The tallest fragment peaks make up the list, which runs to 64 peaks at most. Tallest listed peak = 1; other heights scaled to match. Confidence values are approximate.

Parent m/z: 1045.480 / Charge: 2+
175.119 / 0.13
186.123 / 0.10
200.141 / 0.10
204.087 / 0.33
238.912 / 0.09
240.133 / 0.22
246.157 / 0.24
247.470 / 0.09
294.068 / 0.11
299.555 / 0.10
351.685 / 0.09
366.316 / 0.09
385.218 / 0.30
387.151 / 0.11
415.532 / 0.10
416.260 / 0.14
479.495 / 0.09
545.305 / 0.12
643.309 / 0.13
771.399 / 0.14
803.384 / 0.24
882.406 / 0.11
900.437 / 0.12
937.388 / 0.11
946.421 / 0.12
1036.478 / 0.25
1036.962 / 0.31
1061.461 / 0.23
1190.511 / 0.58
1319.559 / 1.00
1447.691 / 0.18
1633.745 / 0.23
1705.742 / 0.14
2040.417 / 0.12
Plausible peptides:
1. (cam)-AKQEEKEEEEEEEAVAR | leaning
Fragment matches:
m/z 175.119: y1
m/z 246.157: y2
m/z 416.260: y4
m/z 545.305: y5
m/z 803.384: y7
m/z 1061.461: y9
m/z 1190.511: y10
m/z 1319.559: y11
m/z 1705.742: y14
m/z 385.218: b3
m/z 643.309: b5
m/z 771.399: b6
m/z 900.437: b7
m/z 240.133: b2-NH3
m/z 1036.478: p-H2O++
m/z 1036.962: p-NH3++
m/z 387.151: int. QEE

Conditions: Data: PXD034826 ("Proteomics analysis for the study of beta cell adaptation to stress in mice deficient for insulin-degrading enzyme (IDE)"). Species: Mus musculus. Recorded for this sample: strain: NOD; material: pancreatic islets. The digesting enzyme was trypsin. Instrument for these spectra: timsTOF. Multiply charged fragments may be listed at their singly charged m/z, since the data were charge-deconvoluted.